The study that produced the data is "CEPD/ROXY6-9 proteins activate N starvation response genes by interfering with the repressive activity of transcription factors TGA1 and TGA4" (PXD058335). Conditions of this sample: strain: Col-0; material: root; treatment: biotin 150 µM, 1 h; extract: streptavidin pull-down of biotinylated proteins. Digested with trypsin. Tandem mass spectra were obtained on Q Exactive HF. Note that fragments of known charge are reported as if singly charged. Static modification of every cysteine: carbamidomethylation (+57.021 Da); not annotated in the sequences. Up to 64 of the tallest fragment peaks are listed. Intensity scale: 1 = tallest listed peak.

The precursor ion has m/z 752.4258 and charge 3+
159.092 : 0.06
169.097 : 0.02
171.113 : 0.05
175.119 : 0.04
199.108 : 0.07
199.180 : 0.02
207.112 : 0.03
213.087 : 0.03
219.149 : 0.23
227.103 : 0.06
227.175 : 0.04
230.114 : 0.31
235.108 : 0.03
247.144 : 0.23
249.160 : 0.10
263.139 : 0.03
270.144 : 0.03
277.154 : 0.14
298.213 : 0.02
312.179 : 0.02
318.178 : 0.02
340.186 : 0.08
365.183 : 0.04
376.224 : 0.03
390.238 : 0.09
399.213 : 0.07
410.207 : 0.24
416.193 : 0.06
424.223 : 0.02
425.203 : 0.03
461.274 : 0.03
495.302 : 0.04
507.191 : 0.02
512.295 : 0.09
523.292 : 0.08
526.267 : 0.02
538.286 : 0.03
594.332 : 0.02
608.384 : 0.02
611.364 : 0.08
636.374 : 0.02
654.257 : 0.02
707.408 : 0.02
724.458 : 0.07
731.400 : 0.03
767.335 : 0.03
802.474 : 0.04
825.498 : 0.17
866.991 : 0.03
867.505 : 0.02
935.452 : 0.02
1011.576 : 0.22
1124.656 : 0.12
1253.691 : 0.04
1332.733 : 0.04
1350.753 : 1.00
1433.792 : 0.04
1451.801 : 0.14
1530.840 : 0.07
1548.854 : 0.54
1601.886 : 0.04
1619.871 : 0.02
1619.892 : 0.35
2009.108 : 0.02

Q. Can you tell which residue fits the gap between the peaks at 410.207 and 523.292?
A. The residue mass of leucine or isoleucine (L/I) is 113.084, which matches the gap of 113.085.

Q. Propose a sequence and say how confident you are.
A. FVYLLAPTPELWTLVLSHR (99%)

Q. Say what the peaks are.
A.
y1+: 175.119
y2+: 312.179
y3+: 399.213
y4+: 512.295
y5+: 611.364
y7+: 825.498
y8+: 1011.576
y9+: 1124.656
y10+: 1253.691
y11+: 1350.753
y12+: 1451.801
y13+: 1548.854
y14+: 1619.892
y15++: 866.991
y17+: 2009.108
b2+: 247.144
b3+: 410.207
b4+: 523.292
b5+: 636.374
b6+: 707.408
y5-NH3+: 594.332
y11-H2O+: 1332.733
y12-H2O+: 1433.792
y13-H2O+: 1530.840
y14-H2O+: 1601.886
a2+: 219.149
a5+: 608.384
int AP: 169.097
int PT-CO: 171.113
int PT: 199.108
int LL-CO: 199.180
int PE: 227.103
int LL: 227.175
int YL-CO: 249.160
int VY: 263.139
int APT: 270.144
int YL: 277.154
int LLA: 298.213
int PEL: 340.186
int VYL: 376.224
int YLL: 390.238
int PTPE: 425.203
int YLLA: 461.274
int PELW: 526.267
int PTPEL: 538.286
immonium W: 159.092

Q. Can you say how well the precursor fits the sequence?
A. The mass error is +1.8 ppm, as the calculated m/z is 752.4244.

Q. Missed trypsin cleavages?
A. None present.

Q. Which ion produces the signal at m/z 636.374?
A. Ion b5+ is the peak at m/z 636.374: the first 5 residues (FVYLL), charge 1+.